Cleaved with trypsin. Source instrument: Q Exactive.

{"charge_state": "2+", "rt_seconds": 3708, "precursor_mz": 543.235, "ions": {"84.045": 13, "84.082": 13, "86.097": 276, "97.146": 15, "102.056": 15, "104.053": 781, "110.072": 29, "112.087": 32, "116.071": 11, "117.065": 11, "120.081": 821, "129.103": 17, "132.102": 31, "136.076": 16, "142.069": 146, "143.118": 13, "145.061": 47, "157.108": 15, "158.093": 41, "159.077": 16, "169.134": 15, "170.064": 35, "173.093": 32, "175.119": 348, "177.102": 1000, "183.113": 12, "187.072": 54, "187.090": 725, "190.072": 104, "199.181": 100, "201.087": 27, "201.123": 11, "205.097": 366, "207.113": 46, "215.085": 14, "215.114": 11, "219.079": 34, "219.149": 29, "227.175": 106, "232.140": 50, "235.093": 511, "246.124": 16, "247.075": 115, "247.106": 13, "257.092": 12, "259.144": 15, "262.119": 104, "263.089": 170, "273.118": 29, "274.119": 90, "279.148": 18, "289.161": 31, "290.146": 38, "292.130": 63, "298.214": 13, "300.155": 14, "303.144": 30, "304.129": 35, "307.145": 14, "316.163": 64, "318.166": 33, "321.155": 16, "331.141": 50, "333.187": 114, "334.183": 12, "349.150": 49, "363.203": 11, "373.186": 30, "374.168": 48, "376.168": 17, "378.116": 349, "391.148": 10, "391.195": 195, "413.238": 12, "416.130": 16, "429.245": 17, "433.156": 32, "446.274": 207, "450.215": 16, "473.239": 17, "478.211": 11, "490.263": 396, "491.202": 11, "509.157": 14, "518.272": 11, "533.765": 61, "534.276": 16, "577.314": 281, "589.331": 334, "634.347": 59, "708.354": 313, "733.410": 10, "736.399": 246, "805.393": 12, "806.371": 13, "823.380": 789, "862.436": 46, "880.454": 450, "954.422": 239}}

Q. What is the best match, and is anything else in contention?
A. MMDMMLTGR
Match probability: 99%

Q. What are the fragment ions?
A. 175.119: y1, 232.140: y2, 333.187: y3, 446.274: y4, 577.314: y5, 289.161: y5^2, 708.354: y6, 823.380: y7, 954.422: y8, 263.089: b2, 378.116: b3, 509.157: b4, 157.108: y1-H2O, 158.093: y1-NH3, 215.114: y2-NH3, 316.163: y3-NH3, 429.245: y4-NH3, 235.093: a2, 159.077: internal TG, 219.079: internal MD-CO, 247.075: internal MD, 491.202: internal DMML, 86.097: imm. L/I, 104.053: imm. M, 112.087: imm. R-NH3
Likely interfering peptide: GFGSFVVTDR (2+), giving 205.097: b2, 262.119: b3, 290.146: y2, 349.150: b4, 391.195: y3, 490.263: y4, 589.331: y5, 736.399: y6, 880.454: y8